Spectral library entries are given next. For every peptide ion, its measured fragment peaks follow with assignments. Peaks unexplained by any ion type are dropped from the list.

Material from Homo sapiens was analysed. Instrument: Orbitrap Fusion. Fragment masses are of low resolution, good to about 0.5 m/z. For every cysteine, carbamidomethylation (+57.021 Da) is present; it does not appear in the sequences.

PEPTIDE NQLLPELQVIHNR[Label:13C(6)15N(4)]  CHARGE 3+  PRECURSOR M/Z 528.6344
185.12 246 y(1)
215.14 84 a(2)
226.06 327 b(2)-NH3
243.08 547 b(2)
299.19 146 y(2)
339.14 109 b(3)-NH3 or b(6)-H2O++
356.19 308 b(3)
357.21 104 b(3) M+1
418.16 84 y(3)-H2O
436.21 457 y(3)
445.27 148 y(7)++
500.98 78 y(8)-H2O++
510.10 141 y(8)++
549.32 560 y(4)
550.25 218 y(4) M+1
558.53 999 y(9)++
614.87 112 y(10)++
648.37 515 y(5)
649.39 136 y(5) M+1
759.38 106 y(6)-NH3
776.40 453 y(6)
777.35 179 y(6) M+1
889.47 450 y(7)
890.46 211 y(7) M+1
1018.50 212 y(8)
1019.45 119 y(8) M+1
1115.58 321 y(9)
1116.54 203 y(9) M+1
Confidence: 99%

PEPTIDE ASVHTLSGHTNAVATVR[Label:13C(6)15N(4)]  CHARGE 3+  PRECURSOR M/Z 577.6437
159.04 422 b(2)
185.08 813 y(1)
367.26 391 y(3)-H2O or a(4)
395.13 384 b(4)
456.20 946 y(4)
457.11 333 y(4) M+1
478.18 258 b(5)-H2O
496.26 487 b(5) or b(10)++
544.43 388 b(11)-H2O++
553.42 412 b(11)++
555.34 819 y(5)
626.40 713 y(6)
669.31 277 y(13)++
728.49 334 y(14)-H2O++
737.51 334 y(14)++
740.37 989 y(7)
741.36 416 y(7) M+1
841.44 999 y(8)
842.40 372 y(8) M+1
1017.48 313 y(10)-H2O
1122.51 271 y(11)
Confidence: 99%